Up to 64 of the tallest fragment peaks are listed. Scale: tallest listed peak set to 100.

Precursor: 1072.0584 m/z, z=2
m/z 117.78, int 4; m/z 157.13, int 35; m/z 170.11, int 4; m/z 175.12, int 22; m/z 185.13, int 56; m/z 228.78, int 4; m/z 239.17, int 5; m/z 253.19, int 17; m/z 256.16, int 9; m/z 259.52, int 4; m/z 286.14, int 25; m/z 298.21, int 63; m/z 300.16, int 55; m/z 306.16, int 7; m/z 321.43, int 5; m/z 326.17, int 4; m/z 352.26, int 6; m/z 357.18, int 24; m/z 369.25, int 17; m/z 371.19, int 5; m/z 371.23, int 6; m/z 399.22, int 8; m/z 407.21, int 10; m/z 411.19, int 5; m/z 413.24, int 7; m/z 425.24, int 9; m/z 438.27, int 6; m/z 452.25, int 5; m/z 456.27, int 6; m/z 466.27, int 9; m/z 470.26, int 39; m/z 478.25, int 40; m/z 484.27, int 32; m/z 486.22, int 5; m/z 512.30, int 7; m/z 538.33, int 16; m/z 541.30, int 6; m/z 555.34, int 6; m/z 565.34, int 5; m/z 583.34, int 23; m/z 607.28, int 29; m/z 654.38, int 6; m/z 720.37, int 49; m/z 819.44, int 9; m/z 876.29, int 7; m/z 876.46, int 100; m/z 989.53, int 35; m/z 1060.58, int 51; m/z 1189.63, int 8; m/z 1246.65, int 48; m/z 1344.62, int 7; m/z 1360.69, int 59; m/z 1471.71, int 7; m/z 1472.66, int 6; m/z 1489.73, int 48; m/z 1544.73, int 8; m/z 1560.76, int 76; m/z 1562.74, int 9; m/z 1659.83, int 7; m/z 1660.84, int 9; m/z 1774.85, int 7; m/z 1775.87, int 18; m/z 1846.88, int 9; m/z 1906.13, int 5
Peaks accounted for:
y1 +R: 175.12
y2 +M: 306.16
y3 +T: 407.21
y4 +A: 478.25
y5 +E: 607.28
y6 +L: 720.37
y7 +V: 819.44
y8 +G: 876.46
y9 +L: 989.53
y10 +A: 1060.58
y11 +E: 1189.63
y12 +G: 1246.65
y13 +N: 1360.69
y14 +E: 1489.73
y15 +A: 1560.76
y16 +V: 1659.83
y17 +D: 1774.85
b2 +AL: 185.13
b3 +L: 298.21
b4 +A: 369.25
b5 +D: 484.27
b6 +V: 583.34
b7 +A: 654.38
y14-H2O: 1471.71
b5-H2O: 466.27
b6-H2O: 565.34
a2: 157.13
ADV internal: 286.14
LAD internal: 300.16
ADVA internal: 357.18
LADV internal: 399.22
LLAD internal: 413.24
y16 M+1: 1660.84
Sequence: ALLADVAENGEALGVLEATMR
Confidence: very high
Modifications: none
Elemental formula: C91H155N25O32S
Monoisotopic mass: 2142.0991 Da
Error: +1.5 ppm
Bonds covered: 19 of 20
Protein match: Protein amnionless (AMN, Q9BXJ7)
Residues: 327-347
Species: Homo sapiens

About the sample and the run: Species: Homo sapiens. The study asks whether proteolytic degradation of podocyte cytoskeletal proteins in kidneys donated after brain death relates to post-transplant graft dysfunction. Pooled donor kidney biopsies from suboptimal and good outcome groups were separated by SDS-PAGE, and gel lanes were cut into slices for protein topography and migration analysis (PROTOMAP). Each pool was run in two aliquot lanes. The digesting enzyme was trypsin. The instrument in this experiment was Q Exactive HF.